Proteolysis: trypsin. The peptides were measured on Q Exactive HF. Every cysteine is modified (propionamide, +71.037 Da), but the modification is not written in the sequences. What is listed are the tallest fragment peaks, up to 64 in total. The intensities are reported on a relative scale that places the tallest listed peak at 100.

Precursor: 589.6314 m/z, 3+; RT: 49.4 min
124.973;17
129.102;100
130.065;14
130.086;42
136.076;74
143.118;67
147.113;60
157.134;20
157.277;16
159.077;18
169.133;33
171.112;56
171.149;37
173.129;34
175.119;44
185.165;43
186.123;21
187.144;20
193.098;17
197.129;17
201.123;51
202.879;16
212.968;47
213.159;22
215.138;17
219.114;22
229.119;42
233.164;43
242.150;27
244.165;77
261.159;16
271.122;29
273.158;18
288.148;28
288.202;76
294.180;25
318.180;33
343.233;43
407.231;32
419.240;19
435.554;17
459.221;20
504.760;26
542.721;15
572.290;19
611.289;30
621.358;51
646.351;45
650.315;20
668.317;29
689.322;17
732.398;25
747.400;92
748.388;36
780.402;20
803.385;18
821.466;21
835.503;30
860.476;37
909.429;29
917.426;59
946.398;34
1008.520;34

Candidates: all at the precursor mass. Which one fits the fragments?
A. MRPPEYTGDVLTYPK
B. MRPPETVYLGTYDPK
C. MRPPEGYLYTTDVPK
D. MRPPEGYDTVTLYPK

Answer: D

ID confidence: very strong
Ions assigned: y1-H2O+ (129.102) | y1-NH3+ (130.086) | imm Y (136.076) | y1+ (147.113) | y2+ (244.165) | b2-NH3+ (271.122) | b2+ (288.148) | y3+ (407.231) | b5+ (611.289) | y5+ (621.358) | b6-H2O+ (650.315) | b6+ (668.317) | y7+ (821.466) | b8+ (946.398)
Apparently also in the isolation window: VAFITGGGTGLGK [z=2] - b2+ (171.112) | b3+ (318.180) | b7+ (646.351) | y9+ (747.400) | y10+ (860.476)